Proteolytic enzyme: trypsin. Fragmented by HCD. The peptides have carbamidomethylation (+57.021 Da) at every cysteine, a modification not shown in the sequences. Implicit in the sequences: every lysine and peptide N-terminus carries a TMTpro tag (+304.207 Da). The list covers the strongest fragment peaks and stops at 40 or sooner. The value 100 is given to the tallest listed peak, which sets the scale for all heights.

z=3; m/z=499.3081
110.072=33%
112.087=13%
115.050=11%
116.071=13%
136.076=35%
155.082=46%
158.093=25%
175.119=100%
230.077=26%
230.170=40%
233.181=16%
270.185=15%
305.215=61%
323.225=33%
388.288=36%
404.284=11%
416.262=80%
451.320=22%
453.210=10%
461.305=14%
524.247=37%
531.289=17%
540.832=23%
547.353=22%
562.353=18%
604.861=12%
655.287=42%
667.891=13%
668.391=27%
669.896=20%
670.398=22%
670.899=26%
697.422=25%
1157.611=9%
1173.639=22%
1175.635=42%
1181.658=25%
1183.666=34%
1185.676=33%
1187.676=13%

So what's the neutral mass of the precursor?
That works out to 1494.902 Da: (m/z − 1.00728) × 3.

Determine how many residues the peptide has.
It has 7 residues.

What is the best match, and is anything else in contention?
1) VKEDQIR (confident, 99%)

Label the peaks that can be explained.
175.119 is y1, 416.262 is y3, 531.289 is y4, 404.284 is b1, 540.832 is b4^2, 604.861 is b5^2, 158.093 is y1-NH3, 112.087 is imm R-NH3, 305.215 is intact tag

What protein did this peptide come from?
Macoilin (MACO1, Q8N5G2, Homo sapiens), residues 526 to 532.